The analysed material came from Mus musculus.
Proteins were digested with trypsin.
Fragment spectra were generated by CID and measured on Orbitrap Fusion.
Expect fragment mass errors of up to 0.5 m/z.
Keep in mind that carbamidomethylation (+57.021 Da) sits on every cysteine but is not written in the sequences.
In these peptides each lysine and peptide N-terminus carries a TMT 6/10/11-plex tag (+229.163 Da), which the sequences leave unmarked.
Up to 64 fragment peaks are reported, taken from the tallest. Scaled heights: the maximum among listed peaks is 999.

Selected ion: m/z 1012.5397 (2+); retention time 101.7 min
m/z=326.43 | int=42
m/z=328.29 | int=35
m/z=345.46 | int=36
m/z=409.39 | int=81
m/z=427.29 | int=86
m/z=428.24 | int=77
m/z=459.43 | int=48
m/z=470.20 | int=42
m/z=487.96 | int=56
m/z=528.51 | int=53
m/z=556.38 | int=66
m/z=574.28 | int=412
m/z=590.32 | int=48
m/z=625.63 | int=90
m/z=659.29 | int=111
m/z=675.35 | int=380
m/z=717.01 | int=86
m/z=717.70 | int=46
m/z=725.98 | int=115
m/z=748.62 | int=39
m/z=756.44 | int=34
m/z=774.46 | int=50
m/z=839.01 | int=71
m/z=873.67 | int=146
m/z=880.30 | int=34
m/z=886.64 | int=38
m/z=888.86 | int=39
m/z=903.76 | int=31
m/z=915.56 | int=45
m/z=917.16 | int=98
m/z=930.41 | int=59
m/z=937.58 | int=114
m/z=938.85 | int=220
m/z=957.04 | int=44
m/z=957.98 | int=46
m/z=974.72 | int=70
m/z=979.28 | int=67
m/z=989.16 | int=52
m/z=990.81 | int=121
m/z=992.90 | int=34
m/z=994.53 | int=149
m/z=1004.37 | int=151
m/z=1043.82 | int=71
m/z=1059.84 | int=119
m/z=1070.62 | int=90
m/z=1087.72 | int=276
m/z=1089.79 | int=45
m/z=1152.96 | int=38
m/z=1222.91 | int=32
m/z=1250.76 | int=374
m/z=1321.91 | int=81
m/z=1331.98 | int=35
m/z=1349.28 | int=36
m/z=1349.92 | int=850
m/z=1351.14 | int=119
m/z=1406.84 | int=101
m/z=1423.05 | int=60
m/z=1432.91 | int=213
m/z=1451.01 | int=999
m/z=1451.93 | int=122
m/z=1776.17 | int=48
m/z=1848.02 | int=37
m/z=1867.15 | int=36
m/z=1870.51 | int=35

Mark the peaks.
574.28 y5, 675.35 y6 +T, 774.46 y7 +V, 937.58 y8 +Y, 659.29 b4, 873.67 b6 +TL, 974.72 b7 +T, 1087.72 b8 +L, 1250.76 b9 +Y, 1349.92 b10 +V, 1451.01 b11 +T, 725.98 b11^2, 1776.17 b14 +PEV, 459.43 y4-18, 556.38 y5-18, 756.44 y7-18, 1070.62 b8-17, 1331.98 b10-18, 1432.91 b11-18, 717.01 b11-18^2, 1222.91 a9, 1321.91 a10, 1451.93 b11 isotope

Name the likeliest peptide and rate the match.
1. RGSETLTLYVTPEVTE [secure, 99%]

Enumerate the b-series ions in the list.
b4, b6, b7, b8, b9, b10, b11 and b14.